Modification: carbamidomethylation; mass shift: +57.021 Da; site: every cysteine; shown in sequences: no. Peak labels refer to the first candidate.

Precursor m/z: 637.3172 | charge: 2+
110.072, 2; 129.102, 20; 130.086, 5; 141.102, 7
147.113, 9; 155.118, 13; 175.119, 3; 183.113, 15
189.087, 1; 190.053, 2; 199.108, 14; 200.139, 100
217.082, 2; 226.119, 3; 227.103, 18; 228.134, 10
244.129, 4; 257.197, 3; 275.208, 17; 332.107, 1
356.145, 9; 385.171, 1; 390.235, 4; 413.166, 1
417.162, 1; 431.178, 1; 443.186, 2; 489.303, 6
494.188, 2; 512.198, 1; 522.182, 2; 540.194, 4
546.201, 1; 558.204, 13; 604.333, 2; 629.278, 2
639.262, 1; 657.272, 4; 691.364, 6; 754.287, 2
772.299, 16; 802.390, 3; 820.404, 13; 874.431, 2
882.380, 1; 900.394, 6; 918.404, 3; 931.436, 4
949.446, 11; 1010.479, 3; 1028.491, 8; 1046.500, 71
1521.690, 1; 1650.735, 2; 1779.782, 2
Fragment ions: 147.113 is y1 +K, 275.208 is y2 +K, 390.235 is y3 +D, 489.303 is y4 +V, 604.333 is y5 +D, 691.364 is y6 +S, 820.404 is y7 +E, 949.446 is y8 +E, 1046.500 is y9 +P, 228.134 is b2 +NI, 129.102 is y1-H2O, 130.086 is y1-NH3, 257.197 is y2-H2O, 802.390 is y7-H2O, 931.436 is y8-H2O, 1028.491 is y9-H2O, 200.139 is a2, 189.087 is int ES-CO, 199.108 is int PE-CO, 217.082 is int ES, 227.103 is int PE, 244.129 is int DK, 332.107 is int ESD, 356.145 is int PEE, 417.162 is int SDVD, 431.178 is int ESDV, 558.204 is int PEESD, 657.272 is int PEESDV
First choice: NIPEESDVDKK (prob. 0.99)
Error: +0.1 ppm; Explained intensity: 78%; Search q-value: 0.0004

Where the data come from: Organisms in this study: Spodoptera frugiperda and Trichoplusia ni. The proteins had been digested by trypsin. Note that fragments of known charge are reported as if singly charged.